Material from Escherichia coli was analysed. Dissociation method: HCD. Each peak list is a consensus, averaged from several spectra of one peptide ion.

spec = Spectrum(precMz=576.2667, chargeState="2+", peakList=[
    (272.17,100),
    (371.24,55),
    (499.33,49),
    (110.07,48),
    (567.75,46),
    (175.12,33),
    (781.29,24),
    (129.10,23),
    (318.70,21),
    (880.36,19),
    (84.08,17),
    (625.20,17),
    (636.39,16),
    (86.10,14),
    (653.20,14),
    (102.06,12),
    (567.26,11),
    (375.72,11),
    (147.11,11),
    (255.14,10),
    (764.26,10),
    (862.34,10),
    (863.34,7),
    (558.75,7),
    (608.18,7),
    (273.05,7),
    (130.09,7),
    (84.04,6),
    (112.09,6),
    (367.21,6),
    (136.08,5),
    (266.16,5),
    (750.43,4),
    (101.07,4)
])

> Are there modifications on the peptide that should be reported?
Yes, list cyclised carbamidomethylation on C1.

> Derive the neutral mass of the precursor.
Subtract 1.00728 from the m/z and multiply the result by 2: 1150.519 Da.

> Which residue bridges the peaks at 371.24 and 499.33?
Subtraction gives 128.09, which matches the residue mass of lysine (K) (128.09).

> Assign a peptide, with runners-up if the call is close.
C[+39.9949]EENHKVPR, confident

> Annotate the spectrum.
immonium E-H2O 84.04 | immonium K-NH3 84.08 | immonium E 102.06 | immonium H 110.07 | immonium R-NH3 112.09 | y1 175.12 | y2-NH3 255.14 | int(HK) 266.16 | y2 272.17 | b2 273.05 | y5²⁺ 318.70 | y6-NH3²⁺ 367.21 | y3 371.24 | y6²⁺ 375.72 | y4 499.33 | precursor-H2O²⁺ 567.26 | precursor-NH3²⁺ 567.75 | a5 625.20 | y5 636.39 | b5 653.20 | y6 750.43 | b6-NH3 764.26 | b6 781.29 | b7-H2O 862.34 | b7-NH3 863.34 | b7 880.36